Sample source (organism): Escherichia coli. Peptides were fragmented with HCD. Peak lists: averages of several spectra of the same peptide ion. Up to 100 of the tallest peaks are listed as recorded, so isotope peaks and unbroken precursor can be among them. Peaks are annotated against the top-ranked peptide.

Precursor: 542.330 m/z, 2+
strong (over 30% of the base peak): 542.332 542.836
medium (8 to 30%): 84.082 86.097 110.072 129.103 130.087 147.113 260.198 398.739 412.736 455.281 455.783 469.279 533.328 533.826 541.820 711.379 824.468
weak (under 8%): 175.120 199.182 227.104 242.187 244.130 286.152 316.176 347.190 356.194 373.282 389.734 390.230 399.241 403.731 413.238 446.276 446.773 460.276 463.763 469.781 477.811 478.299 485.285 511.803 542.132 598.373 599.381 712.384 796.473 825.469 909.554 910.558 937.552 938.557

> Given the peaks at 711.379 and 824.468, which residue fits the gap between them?
Gap of 113.089 observed, consistent with residue mass 113.084 for leucine or isoleucine (L/I).

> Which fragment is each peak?
147.113 = y1; 260.198 = y2; 373.282 = y3; 599.381 = y5; 477.811 = y8++; 286.152 = b2; 485.285 = b4; 711.379 = b6; 356.194 = b6++; 824.468 = b7; 412.736 = b7++; 937.552 = b8; 469.279 = b8++; 129.103 = y1-H2O; 130.087 = y1-NH3; 242.187 = y2-H2O; 347.190 = b6-H2O++; 403.731 = b7-H2O++; 460.276 = b8-H2O++; 796.473 = a7; 909.554 = a8; 533.328 = precursor-H2O++; 542.332 = precursor++; 227.104 = PE internal; 84.082 = Imm-K-NH3; 86.097 = Imm-L/I; 413.238 = b7++ 13C; 469.781 = b8++ 13C; 533.826 = precursor-H2O++ 13C; 542.836 = precursor++ 13C; 712.384 = b6 13C; 825.469 = b7 13C; 910.558 = a8 13C; 938.557 = b8 13C

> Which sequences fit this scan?
ERAKPEIIK
Posterior probability: 99%

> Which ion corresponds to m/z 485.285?
The ion at m/z 485.285 is b4, corresponding to the first 4 residues (ERAK), charge 1+.

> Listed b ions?
b2, b4, b6, b7 and b8.